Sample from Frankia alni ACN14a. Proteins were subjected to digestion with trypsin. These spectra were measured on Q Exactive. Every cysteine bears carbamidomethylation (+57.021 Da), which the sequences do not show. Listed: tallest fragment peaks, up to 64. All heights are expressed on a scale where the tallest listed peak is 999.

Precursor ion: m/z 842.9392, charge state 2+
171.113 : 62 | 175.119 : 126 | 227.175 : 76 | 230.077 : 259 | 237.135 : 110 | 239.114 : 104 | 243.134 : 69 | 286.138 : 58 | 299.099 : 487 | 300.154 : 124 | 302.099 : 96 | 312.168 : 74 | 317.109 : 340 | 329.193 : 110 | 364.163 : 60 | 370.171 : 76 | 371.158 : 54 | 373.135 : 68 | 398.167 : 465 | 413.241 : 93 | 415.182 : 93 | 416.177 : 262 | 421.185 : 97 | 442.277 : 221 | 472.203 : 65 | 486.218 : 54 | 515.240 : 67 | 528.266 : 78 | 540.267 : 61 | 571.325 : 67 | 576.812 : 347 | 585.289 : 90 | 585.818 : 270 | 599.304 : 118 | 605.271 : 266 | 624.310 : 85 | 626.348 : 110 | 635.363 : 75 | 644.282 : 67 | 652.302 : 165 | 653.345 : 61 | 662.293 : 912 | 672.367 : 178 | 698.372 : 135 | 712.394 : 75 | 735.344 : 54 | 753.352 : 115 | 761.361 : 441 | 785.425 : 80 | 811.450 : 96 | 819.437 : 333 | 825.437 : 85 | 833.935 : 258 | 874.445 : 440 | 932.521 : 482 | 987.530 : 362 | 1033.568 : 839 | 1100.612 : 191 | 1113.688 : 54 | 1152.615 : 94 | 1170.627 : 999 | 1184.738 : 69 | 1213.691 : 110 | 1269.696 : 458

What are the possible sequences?
#1 DNSVVHTLFTEIGPR, very high

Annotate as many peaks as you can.
1170.627 y10
1033.568 y9
299.099 b3-H2O
932.521 y8
398.167 b4-H2O
1269.696 y11
576.812 y10-H2O^2+
317.109 b3
819.437 y7
585.818 y10^2+
416.177 b4
230.077 b2
833.935 precursor-H2O^2+
442.277 y4
672.367 y6
652.302 b6
175.119 y1
300.154 EIG internal
753.352 b7
237.135 VH internal
626.348 y11-H2O^2+
329.193 y3
239.114 HT internal
1152.615 y10-H2O
624.310 a6
785.425 y14^2+
312.168 y3-NH3
243.134 EI internal
571.325 y5
171.113 IG internal
735.344 b7-H2O

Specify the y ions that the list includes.
y1, y3, y4, y5, y6, y7, y8, y9, y10, y11 and y14.

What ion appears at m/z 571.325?
That's y5 at m/z 571.325, in other words the last 5 residues (EIGPR), charge 1+.

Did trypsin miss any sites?
No.

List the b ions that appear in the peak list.
b2, b3, b4, b6 and b7.